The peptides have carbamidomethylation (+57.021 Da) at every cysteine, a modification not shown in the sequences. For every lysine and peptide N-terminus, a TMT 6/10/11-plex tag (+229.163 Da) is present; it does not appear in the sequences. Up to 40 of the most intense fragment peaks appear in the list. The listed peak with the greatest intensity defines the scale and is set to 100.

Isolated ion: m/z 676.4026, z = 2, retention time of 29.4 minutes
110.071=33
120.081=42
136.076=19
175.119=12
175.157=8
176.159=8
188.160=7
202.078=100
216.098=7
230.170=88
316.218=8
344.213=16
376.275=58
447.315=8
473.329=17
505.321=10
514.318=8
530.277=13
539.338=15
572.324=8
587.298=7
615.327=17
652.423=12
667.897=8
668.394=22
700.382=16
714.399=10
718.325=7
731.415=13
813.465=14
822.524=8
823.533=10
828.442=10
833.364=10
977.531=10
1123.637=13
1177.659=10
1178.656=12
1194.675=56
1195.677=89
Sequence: NGEGLLYK, 99%
Modified residues: only the fixed ones
Theoretical neutral mass: 1350.7913 Da
Precursor error: -0.5 ppm
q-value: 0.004
Measured neutral mass: 1350.791 Da
Stretches of unproven order: G2-E3
Annotation: imm Y 136.08; intact tag 230.17; a_1 316.22; b_1 344.21; y_1 376.28; b_3 530.28; y_2 539.34; b_4 587.30; y_3 652.42; b_5 700.38; b_6 813.47; y_5 822.52

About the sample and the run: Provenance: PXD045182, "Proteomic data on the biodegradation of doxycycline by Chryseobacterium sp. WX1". organism=Chryseobacterium sp. P567. The sample: strain: WX1; material: cells; time: 24 h; medium: doxycycline degradation medium. The peptides come from proteins digested with trypsin. Instrument = Orbitrap Exploris 480; fragmentation = HCD.